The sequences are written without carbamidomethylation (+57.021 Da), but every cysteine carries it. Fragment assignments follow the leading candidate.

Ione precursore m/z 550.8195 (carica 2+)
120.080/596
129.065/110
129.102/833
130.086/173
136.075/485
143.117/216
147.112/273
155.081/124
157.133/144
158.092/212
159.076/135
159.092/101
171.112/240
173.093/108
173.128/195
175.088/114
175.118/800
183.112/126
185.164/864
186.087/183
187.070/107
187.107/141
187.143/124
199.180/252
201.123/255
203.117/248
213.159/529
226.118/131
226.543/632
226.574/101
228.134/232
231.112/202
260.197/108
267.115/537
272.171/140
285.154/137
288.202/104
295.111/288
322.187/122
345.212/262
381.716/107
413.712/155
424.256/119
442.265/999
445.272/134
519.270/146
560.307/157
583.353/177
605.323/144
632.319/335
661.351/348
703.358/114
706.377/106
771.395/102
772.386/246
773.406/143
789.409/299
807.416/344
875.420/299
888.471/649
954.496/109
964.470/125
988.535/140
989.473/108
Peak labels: y1-H2O (129.10) | y1-NH3 (130.09) | y1 (147.11) | a2 (185.16) | b2 (213.16) | y2 (260.20) | y4 (445.27) | y5 (560.31) | y6 (661.35) | y7-H2O (771.40) | y7-NH3 (772.39) | y7 (789.41) | y8 (888.47)
Sequence: IVVQTDGQLK (confidence 99%)
Modifications: none
Calculated monoisotopic mass: 1099.6237 Da
Bond coverage: 7 of 9
Precursor neutral mass: 1099.624 Da
Order taken from the database: I1-V2, G7-Q8
Likely interfering peptide: M[+15.9949]FTTYPPTK (2+, m/z 551.27): b2 (295.11) | y3 (345.21) | y4 (442.27) | y6 (706.38) | y8 (954.50)

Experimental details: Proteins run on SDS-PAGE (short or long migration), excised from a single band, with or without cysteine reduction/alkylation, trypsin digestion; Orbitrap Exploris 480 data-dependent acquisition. Sample conditions: material: tomb wall material. Digestion of the proteins employed trypsin. Spectra from Orbitrap Exploris 480.